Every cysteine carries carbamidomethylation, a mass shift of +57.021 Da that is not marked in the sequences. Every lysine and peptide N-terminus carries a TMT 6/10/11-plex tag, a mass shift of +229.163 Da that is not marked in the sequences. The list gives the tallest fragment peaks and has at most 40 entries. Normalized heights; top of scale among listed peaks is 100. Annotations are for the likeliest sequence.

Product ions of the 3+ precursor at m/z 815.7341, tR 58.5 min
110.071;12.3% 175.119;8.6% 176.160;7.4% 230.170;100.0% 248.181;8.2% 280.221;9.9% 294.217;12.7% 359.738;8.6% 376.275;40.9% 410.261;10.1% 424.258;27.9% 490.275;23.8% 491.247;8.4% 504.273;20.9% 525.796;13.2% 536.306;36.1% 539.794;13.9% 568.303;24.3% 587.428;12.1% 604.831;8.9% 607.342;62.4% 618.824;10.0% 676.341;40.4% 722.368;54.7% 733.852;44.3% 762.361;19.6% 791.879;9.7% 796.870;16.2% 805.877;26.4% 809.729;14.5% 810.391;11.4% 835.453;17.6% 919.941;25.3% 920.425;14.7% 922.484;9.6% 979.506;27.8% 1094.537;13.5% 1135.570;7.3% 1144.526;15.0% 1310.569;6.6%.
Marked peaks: 376.28: y1 | 536.31: y2 | 607.34: y3 | 722.37: y4 | 835.45: y5 | 922.48: y6 | 979.51: y7 | 1094.54: y8 | 587.43: b1 | 294.22: b1^2 | 359.74: b2^2 | 424.26: b3^2 | 504.27: b4^2 | 539.79: b5^2 | 568.30: b6^2 | 618.82: b7^2 | 676.34: b8^2 | 733.85: b9^2 | 762.36: b10^2 | 805.88: b11^2 | 919.94: b13^2 | 796.87: b11-18^2 | 809.73: precursor-18^3 | 230.17: whole tag
Peptide candidates:
#1 KMECAGTDDGSIDACK | 99%
Modifications: only the fixed ones
Elemental formula: C91[13C]12H172N23[15N]3O35S3
Monoisotopic mass: 2444.1954 Da
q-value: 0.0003
Protein: Acrosin (CFI, A0ABI7ZBP8)
Position in protein: 587-602
Species: Felis catus
Precursor neutral mass: 2444.180 Da
Stretches of unproven order: none

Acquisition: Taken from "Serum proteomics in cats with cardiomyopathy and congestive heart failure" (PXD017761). Organism(s): Felis catus. Sample details: material: serum. Enzymatic digestion was performed using trypsin. Spectra were acquired on Q Exactive.